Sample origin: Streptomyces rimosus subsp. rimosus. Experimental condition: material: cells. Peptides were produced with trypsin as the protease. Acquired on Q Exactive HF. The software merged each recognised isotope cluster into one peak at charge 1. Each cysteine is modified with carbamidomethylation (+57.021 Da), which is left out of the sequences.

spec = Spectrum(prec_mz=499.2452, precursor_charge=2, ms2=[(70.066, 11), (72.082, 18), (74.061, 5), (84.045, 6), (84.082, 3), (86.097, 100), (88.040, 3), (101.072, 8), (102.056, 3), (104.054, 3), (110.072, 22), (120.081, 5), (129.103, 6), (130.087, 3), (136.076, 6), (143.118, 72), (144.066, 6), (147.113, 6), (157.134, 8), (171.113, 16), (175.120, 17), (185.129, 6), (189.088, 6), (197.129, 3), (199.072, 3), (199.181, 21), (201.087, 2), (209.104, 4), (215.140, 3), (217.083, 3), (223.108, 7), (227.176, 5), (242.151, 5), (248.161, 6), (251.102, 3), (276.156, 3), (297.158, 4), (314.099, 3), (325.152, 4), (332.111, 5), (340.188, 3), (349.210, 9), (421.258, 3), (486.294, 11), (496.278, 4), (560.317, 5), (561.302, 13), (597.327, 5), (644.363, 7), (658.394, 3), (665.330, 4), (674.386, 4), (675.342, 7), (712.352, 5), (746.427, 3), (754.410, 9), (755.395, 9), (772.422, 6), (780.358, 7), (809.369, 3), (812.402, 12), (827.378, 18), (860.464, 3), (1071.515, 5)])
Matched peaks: 147.113 [y1] | 248.161 [y2] | 349.210 [y3] | 496.278 [y4] | 597.327 [y5] | 712.352 [y6] | 827.378 [y7] | 171.113 [b2] | 129.103 [y1-H2O] | 130.087 [y1-NH3] | 809.369 [y7-H2O] | 143.118 [a2] | 189.088 [DT-CO internal] | 199.072 [DT-H2O internal] | 217.083 [DT internal] | 314.099 [DDT-H2O internal] | 332.111 [DDT internal] | 74.061 [T immonium] | 84.082 [K-NH3 immonium] | 86.097 [L/I immonium] | 88.040 [D immonium] | 120.081 [F immonium]
Suggested sequence: GLDDTFTTK
Confidence in the match: secure
Calculated monoisotopic mass: 996.4764 Da; Error: -0.5 ppm; Cleavages seen: 7 of 8; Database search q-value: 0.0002; From protein: DinB superfamily protein (SRIMR7_34780, A0ABY3ZBS5); Location: 105-113; Measured neutral mass: 996.476 Da